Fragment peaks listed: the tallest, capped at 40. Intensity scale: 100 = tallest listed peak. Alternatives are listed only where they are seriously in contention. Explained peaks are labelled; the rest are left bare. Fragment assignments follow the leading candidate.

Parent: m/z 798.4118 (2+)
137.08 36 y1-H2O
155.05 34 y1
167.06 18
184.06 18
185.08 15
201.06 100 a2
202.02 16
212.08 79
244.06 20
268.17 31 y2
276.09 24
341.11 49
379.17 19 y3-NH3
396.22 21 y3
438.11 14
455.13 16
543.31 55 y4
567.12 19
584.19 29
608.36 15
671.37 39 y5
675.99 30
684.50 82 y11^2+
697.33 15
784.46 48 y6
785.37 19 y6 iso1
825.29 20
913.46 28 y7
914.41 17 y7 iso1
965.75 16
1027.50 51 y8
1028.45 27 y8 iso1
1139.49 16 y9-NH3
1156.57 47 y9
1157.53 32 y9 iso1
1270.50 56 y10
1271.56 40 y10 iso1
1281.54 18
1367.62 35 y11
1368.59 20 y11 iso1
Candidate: DIPNENELQFQIK[+8.0142]
Estimated confidence: high
Elemental formula: C64[13C]6H110N16[15N]2O24 | Calculated mass: 1594.8082 Da | Bond coverage: 11 of 12 | Protein match: AP-2 complex subunit beta (AP2B1, P63010) | Location: 843-855 | Organism: Homo sapiens | Precursor neutral mass: 1594.809 Da | Order not shown by the fragments: D1-I2

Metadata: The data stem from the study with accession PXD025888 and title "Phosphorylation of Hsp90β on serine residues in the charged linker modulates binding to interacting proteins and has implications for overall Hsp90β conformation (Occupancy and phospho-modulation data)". The analysed material came from Homo sapiens. Mass spectrometer: Orbitrap Fusion. Fragment tolerance: 0.5 m/z.